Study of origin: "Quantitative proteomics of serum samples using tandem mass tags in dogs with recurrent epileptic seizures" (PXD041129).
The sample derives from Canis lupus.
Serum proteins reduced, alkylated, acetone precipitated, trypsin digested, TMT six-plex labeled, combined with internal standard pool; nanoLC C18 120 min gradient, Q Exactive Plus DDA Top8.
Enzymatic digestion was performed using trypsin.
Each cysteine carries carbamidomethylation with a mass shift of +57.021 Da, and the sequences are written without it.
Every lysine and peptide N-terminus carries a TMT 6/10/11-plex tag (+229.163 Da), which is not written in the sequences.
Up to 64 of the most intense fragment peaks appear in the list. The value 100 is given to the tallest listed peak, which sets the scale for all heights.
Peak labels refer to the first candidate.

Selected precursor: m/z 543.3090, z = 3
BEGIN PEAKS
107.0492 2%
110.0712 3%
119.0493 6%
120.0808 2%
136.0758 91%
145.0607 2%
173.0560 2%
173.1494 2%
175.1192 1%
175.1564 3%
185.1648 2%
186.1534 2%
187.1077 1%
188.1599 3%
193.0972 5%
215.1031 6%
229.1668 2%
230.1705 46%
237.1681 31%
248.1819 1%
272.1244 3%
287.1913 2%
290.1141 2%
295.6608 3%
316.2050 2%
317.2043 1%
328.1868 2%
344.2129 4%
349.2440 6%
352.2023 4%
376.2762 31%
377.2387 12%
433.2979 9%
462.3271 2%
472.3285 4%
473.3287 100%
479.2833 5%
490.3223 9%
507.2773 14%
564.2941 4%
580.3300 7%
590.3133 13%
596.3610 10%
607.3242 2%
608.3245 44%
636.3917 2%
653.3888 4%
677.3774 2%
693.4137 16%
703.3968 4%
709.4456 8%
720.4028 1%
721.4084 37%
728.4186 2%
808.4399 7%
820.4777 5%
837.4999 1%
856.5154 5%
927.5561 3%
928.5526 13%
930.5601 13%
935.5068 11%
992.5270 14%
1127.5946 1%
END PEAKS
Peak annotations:
imm(Y): 136.0758
internal DG-CO: 145.0607
internal DG: 173.0560
internal VD-CO: 187.1077
internal VD: 215.1031
intact tag: 230.1705
y2^2: 237.1681
internal VDG: 272.1244
b1: 287.1913
internal LVD: 328.1868
b2: 344.2129
y1: 376.2762
y2: 473.3287
a3: 479.2833
b3: 507.2773
a4: 580.3300
b4-H2O: 590.3133
b4: 608.3245
y3: 636.3917
y4: 693.4137
b5-H2O: 703.3968
b5: 721.4084
y5: 808.4399
b6: 820.4777
b7: 935.5068
b8: 992.5270
Rank 1: GGYTLVDGYPK
Match confidence: 99%
Other possibilities: none in contention
Molecular formula: C70[13C]8H120N14[15N]2O21
Error: +1.8 ppm
Bond coverage: 10 of 10
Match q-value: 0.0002